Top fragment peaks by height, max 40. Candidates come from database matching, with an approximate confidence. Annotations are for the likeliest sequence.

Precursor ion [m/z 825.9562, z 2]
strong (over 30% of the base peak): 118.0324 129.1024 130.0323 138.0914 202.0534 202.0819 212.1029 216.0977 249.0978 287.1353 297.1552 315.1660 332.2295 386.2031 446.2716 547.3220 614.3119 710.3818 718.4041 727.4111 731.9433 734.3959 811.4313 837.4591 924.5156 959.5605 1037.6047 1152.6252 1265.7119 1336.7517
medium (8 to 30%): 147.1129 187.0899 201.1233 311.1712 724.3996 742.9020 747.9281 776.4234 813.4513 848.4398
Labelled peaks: y1 +K = 147.1129, y2 +K[Carbamidomethyl] = 332.2295, y3 +N = 446.2716, y4 +T = 547.3220, y5 +Y = 710.3818, y6 +T = 811.4313, y7 +L = 924.5156, y8 +I = 1037.6047, y9 +D = 1152.6252, y10 +L = 1265.7119, y11 +A = 1336.7517, y13^2 +SQ = 776.4234, b3 +VSQ = 315.1660, b4 +A = 386.2031, b6 +LD = 614.3119, y1-H2O = 129.1024, y12-NH3^2 = 724.3996, b3-H2O = 297.1552, int SQ = 216.0977, int SQA = 287.1353
Peptide matches: {"VSQALDILTYTNK[Carbamidomethyl]K": "90%"}
Modifications: carbamidomethylation on K13
Formula: C73H123N19O24
Theoretical neutral mass: 1649.8988 Da
Mass error: -0.6 ppm
Share of listed intensity explained: 57%
Bond coverage: 12 of 13
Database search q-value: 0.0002
Neutral mass: 1649.898 Da

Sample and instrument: The sample: method: data-dependent acquisition. Enzyme: trypsin. MS/MS fragmentation: HCD.